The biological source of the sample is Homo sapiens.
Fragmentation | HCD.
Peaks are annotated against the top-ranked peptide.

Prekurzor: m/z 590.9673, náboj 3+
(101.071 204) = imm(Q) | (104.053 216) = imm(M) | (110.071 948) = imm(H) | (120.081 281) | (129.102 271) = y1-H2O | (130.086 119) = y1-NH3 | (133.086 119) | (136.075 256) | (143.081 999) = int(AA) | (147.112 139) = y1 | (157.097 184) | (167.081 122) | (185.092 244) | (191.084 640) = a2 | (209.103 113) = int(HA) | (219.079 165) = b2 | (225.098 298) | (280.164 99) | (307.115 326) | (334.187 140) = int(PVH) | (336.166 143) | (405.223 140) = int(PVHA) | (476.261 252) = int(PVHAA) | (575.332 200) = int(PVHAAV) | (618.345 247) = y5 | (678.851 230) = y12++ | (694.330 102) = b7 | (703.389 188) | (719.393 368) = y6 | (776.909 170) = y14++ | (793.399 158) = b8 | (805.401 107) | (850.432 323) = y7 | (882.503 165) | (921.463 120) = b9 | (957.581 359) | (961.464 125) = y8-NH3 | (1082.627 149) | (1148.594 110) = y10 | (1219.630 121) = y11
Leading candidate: SMPVHAAVQMTTEQLK
Probability: 99%
Mods: none
Formula: C75H127N21O24S2
Calculated mass: 1769.8804 Da
Intensity explained: 69%
Bonds covered: 10 of 15
Protein match: Helicase-like transcription factor (HLTF, Q14527)
Protein's organism: Homo sapiens
Residues whose order the peaks leave open: S1-M2, P3-V4, T12-L15